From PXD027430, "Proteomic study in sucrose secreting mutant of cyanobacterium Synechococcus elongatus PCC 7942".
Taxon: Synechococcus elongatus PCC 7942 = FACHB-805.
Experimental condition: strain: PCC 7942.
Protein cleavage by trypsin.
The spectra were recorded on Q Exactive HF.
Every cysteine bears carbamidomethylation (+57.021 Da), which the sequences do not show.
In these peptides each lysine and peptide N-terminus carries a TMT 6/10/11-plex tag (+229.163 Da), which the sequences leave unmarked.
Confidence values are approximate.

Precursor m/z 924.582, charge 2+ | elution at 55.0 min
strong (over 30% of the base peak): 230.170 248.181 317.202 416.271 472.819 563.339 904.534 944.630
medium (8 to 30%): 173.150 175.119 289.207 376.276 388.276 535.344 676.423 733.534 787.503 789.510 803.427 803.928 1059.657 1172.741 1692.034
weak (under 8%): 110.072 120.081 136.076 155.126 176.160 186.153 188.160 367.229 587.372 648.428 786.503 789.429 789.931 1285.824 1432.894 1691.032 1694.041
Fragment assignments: y1 +K 376.276, y2 +K 733.534, y4 +PN 944.630, y5 +D 1059.657, y6 +I 1172.741, y7 +I 1285.824, y8 +F 1432.894, b1 +S 317.202, b2 +V 416.271, b3 +F 563.339, b4 +I 676.423, b5 +I 789.510, b6 +D 904.534, a1 289.207, a2 388.276, a3 535.344, a4 648.428, F immonium 120.081, whole tag 230.170
ID: SVFIIDPNKK
Estimated confidence: 99%
Mods: only the fixed ones; Monoisotopic mass: 1847.1489 Da; Explained intensity: 69%; Precursor neutral mass: 1847.149 Da